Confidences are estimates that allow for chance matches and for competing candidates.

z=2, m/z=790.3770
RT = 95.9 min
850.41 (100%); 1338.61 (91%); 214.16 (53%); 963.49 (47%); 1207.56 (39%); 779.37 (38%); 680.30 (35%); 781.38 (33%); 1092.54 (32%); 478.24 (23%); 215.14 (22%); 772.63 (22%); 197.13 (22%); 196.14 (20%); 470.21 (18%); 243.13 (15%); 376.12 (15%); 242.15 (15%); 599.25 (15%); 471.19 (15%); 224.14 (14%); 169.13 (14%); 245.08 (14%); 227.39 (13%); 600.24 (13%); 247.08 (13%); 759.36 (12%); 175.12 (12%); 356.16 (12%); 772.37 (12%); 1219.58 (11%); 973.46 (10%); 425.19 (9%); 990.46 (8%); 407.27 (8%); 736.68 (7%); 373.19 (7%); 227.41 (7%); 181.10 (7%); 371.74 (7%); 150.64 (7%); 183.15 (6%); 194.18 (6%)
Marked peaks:
| m/z | ion |
|---|---|
| 175.12 | y1 |
| 214.16 | a2 |
| 215.14 | int. EI-CO |
| 224.14 | b2-H2O |
| 242.15 | b2 |
| 243.13 | int. EI |
| 245.08 | int. DE |
| 247.08 | int. MD |
| 356.16 | b3-NH3 |
| 373.19 | b3 |
| 376.12 | int. MDE |
| 470.21 | b4-H2O |
| 471.19 | b4-NH3 |
| 478.24 | y4 |
| 599.25 | b5-H2O |
| 600.24 | b5-NH3 |
| 680.30 | y6 |
| 779.37 | y7 |
| 781.38 | precursor-H2O 2+ |
| 850.41 | y8 |
| 963.49 | y9 |
| 1092.54 | y10 |
| 1207.56 | y11 |
| 1338.61 | y12 |
Leading candidate: QIMDEIAVSDMTAR, 99%
Modified residues: none
Elemental formula: C64H110N18O24S2
Mass error: +0.8 ppm
Explained intensity: 77%
Cleavages seen: 9 of 13
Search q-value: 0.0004
Protein match: Lactose phosphotransferase system repressor (lacR2, A0A0H2ZPE4)

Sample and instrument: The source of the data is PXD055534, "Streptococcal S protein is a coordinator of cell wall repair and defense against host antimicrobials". The material is from Streptococcus pneumoniae D39. Sample details: strain: D39; material: cell lysate; medium: C+Y medium; time: exponential phase (OD600 0.2); extract: GFP-Trap pull-down. The proteins underwent trypsin digestion. Data were collected on Orbitrap Exploris 480.